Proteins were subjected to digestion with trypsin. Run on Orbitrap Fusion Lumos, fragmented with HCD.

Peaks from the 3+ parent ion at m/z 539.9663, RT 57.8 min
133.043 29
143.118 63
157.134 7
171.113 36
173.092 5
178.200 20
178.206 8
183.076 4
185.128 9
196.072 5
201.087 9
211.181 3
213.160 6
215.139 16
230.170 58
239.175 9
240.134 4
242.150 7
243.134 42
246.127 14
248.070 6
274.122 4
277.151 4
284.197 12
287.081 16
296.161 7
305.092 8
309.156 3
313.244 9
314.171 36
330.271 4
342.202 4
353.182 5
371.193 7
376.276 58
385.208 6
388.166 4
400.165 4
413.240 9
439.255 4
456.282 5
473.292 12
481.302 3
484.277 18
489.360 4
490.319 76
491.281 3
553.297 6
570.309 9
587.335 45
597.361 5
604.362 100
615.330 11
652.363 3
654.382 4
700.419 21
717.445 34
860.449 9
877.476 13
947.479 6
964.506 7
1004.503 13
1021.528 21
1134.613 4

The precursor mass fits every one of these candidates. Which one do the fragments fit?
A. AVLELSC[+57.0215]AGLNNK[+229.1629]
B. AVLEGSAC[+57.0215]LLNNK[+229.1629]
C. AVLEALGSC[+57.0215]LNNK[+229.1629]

AVLEALGSC[+57.0215]LNNK[+229.1629], candidate C.

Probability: 0.99
What each peak is: imm. C(cam) = 133.043, a2 = 143.118, AL-CO internal = 157.134, b2 = 171.113, EA-CO internal = 173.092, EA-H2O internal = 183.076, AL internal = 185.128, EA internal = 201.087, VL internal = 213.160, LE-CO internal = 215.139, intact tag = 230.170, ALG internal = 242.150, LE internal = 243.134, C[+57.0215]L-CO internal = 246.127, SC[+57.0215] internal = 248.070, C[+57.0215]L internal = 274.122, b3 = 284.197, GSC[+57.0215]-H2O internal = 287.081, LEA-H2O internal = 296.161, GSC[+57.0215] internal = 305.092, LEA internal = 314.171, VLE internal = 342.202, EALG internal = 371.193, y1 = 376.276, C[+57.0215]LN internal = 388.166, b4 = 413.240, a5 = 456.282, y2-NH3 = 473.292, b5 = 484.277, y2 = 490.319, y3-NH3 = 587.335, b6 = 597.361, y3 = 604.362, b7 = 654.382, y4-NH3 = 700.419, y4 = 717.445, y5-NH3 = 860.449, y5 = 877.476, y6-NH3 = 947.479, y6 = 964.506, y7-NH3 = 1004.503, y7 = 1021.528, y8 = 1134.613